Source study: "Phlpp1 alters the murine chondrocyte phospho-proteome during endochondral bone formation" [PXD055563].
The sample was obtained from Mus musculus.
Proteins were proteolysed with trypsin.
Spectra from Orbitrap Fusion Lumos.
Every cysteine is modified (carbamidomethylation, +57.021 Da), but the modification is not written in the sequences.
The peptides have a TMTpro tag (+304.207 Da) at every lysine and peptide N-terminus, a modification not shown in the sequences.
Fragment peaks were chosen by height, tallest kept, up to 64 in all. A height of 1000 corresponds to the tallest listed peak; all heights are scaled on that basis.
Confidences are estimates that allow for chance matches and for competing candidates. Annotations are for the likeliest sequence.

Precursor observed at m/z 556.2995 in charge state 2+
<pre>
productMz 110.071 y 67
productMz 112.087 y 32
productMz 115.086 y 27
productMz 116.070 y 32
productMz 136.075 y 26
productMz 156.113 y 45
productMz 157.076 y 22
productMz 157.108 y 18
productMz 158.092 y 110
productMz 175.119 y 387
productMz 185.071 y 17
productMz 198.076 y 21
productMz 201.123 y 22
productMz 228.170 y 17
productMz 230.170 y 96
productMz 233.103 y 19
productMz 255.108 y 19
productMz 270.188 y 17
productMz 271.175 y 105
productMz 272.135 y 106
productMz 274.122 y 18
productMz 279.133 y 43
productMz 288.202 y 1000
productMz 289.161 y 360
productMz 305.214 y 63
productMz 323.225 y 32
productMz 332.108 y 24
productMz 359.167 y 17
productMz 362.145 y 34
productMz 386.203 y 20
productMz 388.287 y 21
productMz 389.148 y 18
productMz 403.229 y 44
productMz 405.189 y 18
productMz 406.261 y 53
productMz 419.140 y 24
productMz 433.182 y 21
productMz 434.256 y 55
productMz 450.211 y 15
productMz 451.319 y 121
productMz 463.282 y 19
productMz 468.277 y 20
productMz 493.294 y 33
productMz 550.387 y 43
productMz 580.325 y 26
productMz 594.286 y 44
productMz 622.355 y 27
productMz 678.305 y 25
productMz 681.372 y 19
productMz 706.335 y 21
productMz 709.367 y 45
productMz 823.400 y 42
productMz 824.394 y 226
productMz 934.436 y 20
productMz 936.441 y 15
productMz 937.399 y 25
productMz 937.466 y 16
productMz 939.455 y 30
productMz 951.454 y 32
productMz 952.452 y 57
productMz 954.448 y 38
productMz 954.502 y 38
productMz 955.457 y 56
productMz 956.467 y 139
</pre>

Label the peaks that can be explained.
175.119 = y(1) | 288.202 = y(2) | 403.229 = y(3) | 706.335 = y(6) | 406.261 = b(1) | 493.294 = b(2) | 580.325 = b(3) | 709.367 = b(4) | 824.394 = b(5) | 157.108 = y(1)-H2O | 158.092 = y(1)-NH3 | 271.175 = y(2)-NH3 | 386.203 = y(3)-NH3 | 681.372 = a(4) | 332.108 = SED internal | 419.140 = SSED internal | 112.087 = imm. R-NH3 | 305.214 = whole tag

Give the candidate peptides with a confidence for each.
1. TSSEDLR (almost certain)

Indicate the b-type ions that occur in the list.
b1, b2, b3, b4 and b5.

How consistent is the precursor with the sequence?
The mass error is +0.3 ppm, as the calculated m/z is 556.2994.